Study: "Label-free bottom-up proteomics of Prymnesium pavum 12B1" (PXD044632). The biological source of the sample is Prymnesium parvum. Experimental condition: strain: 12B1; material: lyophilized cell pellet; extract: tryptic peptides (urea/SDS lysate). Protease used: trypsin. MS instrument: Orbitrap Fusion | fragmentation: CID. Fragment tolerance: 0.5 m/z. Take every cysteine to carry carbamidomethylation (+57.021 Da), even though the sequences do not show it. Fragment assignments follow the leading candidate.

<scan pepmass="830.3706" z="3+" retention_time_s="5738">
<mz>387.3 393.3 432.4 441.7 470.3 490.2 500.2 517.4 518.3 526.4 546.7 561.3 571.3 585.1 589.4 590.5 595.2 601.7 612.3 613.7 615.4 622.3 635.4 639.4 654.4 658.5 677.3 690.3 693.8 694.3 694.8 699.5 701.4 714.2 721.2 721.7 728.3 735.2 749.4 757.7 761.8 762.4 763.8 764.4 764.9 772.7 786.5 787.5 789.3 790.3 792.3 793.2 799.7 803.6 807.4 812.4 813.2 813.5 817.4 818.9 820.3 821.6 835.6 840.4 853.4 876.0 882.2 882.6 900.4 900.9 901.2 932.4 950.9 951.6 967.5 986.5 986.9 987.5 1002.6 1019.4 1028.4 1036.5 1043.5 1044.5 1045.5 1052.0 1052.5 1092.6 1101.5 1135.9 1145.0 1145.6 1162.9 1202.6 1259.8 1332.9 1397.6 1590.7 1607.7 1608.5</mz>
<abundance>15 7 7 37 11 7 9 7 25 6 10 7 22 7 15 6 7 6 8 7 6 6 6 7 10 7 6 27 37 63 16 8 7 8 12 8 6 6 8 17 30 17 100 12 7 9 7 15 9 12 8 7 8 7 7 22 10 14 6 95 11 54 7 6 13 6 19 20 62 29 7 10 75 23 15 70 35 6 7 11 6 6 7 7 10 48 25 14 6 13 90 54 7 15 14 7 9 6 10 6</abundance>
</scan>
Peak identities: 470.3 y4+; 585.1 y5+ +D; 714.2 y6+ +E; 393.3 y7++ +A; 882.6 y8+ +P; 441.7 y8++; 1092.6 y10+ +PI; 612.3 y11++ +M; 761.8 y14++ +PSD; 818.9 y15++ +N; 900.4 y16++ +Y; 950.9 y17++ +T; 986.5 y18++ +A; 1052.0 y19++ +M; 1145.0 y20++ +W; 763.8 y20+++; 387.3 b3+ +SIW; 518.3 b4+ +M; 589.4 b5+ +A; 690.3 b6+ +T; 853.4 b7+ +Y; 967.5 b8+ +N; 1397.6 b12+; 699.5 b12++; 1607.7 b14+ +PI; 500.2 b4-H2O+; 571.3 b5-H2O+; 1590.7 b14-NH3+; 546.7 y15+++ or y10++; 590.5 b5+ isotope; 1608.5 b14+ isotope
Peptide call: SIWMATYNPSDMPIPAEDDHAK
How sure: 99%
Lower-ranked matches: none found
Formula: C109H161N27O36S2
Theoretical neutral mass: 2488.1039 Da
Error: -5.6 ppm
Intensity explained: 50%
Bond coverage: 14 of 21
Protein's organism: Prymnesium parvum